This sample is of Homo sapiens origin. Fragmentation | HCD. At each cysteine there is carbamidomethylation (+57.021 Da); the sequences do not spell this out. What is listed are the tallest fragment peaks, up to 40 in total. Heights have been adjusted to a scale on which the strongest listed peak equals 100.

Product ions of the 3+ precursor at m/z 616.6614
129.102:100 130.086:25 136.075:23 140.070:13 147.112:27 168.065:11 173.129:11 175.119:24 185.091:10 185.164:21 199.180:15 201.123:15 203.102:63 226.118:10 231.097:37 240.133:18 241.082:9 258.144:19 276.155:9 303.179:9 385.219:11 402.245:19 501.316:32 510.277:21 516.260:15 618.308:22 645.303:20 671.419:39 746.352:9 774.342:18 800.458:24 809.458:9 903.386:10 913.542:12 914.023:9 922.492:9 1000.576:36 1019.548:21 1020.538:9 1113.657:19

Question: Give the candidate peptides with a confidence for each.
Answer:
* TESSSDKLSLEGIVVQR [almost certain, 99%]

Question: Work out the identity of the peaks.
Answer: int. LS-CO 173.129, y1 175.119, int. LS 201.123, a2 203.102, b2 231.097, y2 303.179, y3-NH3 385.219, y3 402.245, y4 501.316, y6 671.419, y7 800.458, y8 913.542, y9 1000.576, y10 1113.657

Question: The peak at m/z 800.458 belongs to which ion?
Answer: m/z 800.458 is identified as y7, representing the last 7 residues (EGIVVQR), charge 1+.